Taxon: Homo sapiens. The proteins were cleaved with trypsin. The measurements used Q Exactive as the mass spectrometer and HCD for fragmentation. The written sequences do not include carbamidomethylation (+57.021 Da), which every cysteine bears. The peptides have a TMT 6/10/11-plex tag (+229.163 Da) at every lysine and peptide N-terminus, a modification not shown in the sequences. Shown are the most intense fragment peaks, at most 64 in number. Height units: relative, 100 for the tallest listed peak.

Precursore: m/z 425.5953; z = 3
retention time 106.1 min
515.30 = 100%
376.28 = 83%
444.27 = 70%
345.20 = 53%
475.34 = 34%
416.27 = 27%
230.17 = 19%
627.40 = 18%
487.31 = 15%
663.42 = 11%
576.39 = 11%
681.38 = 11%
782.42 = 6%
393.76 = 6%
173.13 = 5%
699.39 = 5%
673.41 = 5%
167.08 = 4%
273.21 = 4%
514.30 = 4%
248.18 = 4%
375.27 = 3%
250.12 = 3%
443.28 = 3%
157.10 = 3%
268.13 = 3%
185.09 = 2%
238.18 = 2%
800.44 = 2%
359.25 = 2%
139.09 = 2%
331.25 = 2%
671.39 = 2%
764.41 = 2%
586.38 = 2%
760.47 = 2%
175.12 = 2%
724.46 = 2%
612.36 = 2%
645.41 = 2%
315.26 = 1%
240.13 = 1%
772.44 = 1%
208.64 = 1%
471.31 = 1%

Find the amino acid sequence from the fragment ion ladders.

The precursor appears at m/z 425.5953 with charge 3+; its neutral mass is 1273.764 Da.

y-ion ladder, read starting at the C-terminus, from H2O plus a proton (19.018):
y1 376.28: +357.26 = K(+229.16)
y2 475.34: +99.06 = V
y3 576.39: +101.05 = T
y4 663.42: +87.03 = S
y5 760.47: +97.05 = P
From the last y ion up to MH+: 514.30 = possibly E + R, or V + W, after taking off the terminal +229.16

From a start of one proton (1.007), the b ions read from the N-terminal end:
b1 345.20: +344.19 = D with the terminal +229.16
b2 444.27: +99.07 = V
b3 515.30: +71.03 = A
b4 612.36: +97.06 = P
b5 699.39: +87.03 = S
b6 800.44: +101.05 = T
Step from the last b ion to MH+ less water: 456.32 = possibly K(+229.16) + V

Assigned peptide DVAPSTVK, theoretical mass 1273.765 Da.

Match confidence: 0.99
Labelled peaks: 376.28 (y1) | 475.34 (y2) | 238.18 (y2^2+) | 576.39 (y3) | 663.42 (y4) | 760.47 (y5) | 345.20 (b1) | 444.27 (b2) | 515.30 (b3) | 612.36 (b4) | 699.39 (b5) | 800.44 (b6) | 359.25 (y1-17) | 645.41 (y4-18) | 681.38 (b5-18) | 782.42 (b6-18) | 416.27 (a2) | 487.31 (a3) | 671.39 (a5) | 772.44 (a6) | 157.10 (internal-PS-28) | 167.08 (internal-PS-18) | 185.09 (internal-PS) | 230.17 (intact tag)